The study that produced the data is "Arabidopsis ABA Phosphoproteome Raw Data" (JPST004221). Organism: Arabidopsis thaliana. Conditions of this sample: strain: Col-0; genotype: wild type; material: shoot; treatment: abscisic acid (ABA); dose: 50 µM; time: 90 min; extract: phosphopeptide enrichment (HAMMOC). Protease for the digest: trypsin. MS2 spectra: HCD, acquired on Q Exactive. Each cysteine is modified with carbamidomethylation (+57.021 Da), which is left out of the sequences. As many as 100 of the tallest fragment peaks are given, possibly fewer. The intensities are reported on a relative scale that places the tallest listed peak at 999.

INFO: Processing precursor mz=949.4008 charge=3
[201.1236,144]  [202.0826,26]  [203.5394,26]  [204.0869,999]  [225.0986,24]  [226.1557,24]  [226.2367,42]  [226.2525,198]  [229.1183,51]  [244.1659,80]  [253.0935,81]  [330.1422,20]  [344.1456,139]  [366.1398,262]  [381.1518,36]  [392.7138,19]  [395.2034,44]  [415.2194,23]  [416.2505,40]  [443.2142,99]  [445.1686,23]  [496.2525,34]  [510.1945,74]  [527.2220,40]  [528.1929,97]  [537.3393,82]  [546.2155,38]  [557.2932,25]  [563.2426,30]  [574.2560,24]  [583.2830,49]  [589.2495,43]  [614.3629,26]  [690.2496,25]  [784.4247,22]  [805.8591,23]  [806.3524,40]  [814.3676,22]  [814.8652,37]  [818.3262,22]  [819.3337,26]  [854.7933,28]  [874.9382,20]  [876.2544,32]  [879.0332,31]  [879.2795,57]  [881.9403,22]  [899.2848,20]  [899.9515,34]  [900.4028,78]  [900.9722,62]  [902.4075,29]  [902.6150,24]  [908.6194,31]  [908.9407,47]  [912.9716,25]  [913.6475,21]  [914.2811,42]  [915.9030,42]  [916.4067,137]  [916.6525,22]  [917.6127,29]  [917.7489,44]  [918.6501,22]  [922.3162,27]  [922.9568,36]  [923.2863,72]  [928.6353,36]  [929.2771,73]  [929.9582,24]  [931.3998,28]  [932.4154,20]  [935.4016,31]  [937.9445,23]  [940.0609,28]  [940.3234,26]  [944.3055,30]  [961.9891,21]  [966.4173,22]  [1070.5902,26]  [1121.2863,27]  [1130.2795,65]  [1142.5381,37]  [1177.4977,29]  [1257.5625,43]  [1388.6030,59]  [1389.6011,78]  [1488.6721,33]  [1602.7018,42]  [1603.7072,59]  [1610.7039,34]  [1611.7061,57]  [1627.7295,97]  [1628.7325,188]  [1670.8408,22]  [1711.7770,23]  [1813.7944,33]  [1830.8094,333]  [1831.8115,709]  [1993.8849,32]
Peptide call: DIDVMDELNSTGYR plus an N-glycan near 1216 Da; its composition is open, taking the precursor as the M+2 isotope peak
Assignment confidence: 0.90
Measured neutral mass: 2845.181 Da
Identified fragments:
a2: 201.12
HexNAc oxonium: 204.09
b2: 229.12
b3: 344.15
HexHexNAc oxonium: 366.14
y3: 395.20
a4: 415.22
b4: 443.21
y4: 496.25
Hex2HexNAc oxonium: 528.19
b5: 574.26
y5: 583.28
Y0^2: 814.37
Y0^2 isotope: 814.87
b7: 818.33
Y1^2: 915.90
b8: 931.40
Y0: 1627.73
Y0 isotope: 1628.73
Y1: 1830.81
Y1 isotope: 1831.81